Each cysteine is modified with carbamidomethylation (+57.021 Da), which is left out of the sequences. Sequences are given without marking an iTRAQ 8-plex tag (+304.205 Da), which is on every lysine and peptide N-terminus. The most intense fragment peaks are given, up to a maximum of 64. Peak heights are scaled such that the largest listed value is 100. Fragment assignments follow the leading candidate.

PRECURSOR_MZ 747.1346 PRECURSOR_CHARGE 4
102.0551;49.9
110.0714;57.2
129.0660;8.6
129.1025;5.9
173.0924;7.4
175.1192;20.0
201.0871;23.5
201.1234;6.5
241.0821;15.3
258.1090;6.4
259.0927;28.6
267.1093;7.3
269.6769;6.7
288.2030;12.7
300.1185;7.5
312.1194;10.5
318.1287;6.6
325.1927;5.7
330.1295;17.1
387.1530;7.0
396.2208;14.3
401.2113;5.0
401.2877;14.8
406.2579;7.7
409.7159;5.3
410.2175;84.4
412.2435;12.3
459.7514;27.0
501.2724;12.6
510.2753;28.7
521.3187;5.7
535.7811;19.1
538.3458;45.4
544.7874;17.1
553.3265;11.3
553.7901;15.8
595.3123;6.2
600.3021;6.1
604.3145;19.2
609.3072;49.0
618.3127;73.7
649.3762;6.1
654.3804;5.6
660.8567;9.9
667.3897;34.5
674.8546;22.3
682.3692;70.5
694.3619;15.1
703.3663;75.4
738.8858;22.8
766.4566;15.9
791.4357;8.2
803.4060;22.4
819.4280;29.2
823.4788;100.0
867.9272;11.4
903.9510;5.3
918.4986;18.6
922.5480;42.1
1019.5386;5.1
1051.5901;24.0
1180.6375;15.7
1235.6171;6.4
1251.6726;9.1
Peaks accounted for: y1 at 175.1192, y2 at 288.2030, y3 at 401.2877, y4 at 538.3458, y4(2+) at 269.6769, y5 at 667.3897, y6 at 766.4566, y7 at 823.4788, y7(2+) at 412.2435, y8 at 922.5480, y9 at 1051.5901, y10 at 1180.6375, y11 at 1251.6726, b1 at 406.2579, b2 at 553.3265, b3 at 682.3692, b4 at 819.4280, b4(2+) at 410.2175, b5 at 918.4986, b5(2+) at 459.7514, b6 at 1019.5386, b6(2+) at 510.2753, b7(2+) at 553.7901, b8 at 1235.6171, b8(2+) at 618.3127, b9(2+) at 674.8546, b10(2+) at 703.3663, b11(2+) at 738.8858, b12(2+) at 803.4060, b13(2+) at 867.9272, y4-NH3 at 521.3187, y5-H2O at 649.3762, y5-H2O(2+) at 325.1927, b4-H2O(2+) at 401.2113, b6-H2O(2+) at 501.2724, b7-H2O(2+) at 544.7874, b8-H2O(2+) at 609.3072, b10-H2O(2+) at 694.3619, a3 at 654.3804, a4 at 791.4357, int. GA at 129.0660, int. AE-CO at 173.0924, int. AE at 201.0871, int. VT at 201.1234, int. EE-H2O at 241.0821, int. GAE at 258.1090, int. EE at 259.0927, int. EH at 267.1093, int. TSE-H2O at 300.1185, int. AEE-H2O at 312.1194, int. TSE at 318.1287, int. AEE at 330.1295, int. GAEE at 387.1530, imm E at 102.0551, imm H at 110.0714
Sequence: TFEHVTSEIGAEEAEEVGVEHLLR 99%
Modifications: only the fixed ones
Elemental formula: C123[13C]7H205N34[15N]O45
Error: +2.0 ppm
Matched intensity: 93%
Neutral mass: 2984.509 Da

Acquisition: Derived from Rattus rattus. Sample details: material: INS-1E insulinoma cells; strain: INS-1E. The sample was digested using trypsin. Spectra from LTQ Orbitrap Velos, fragmentation method HCD.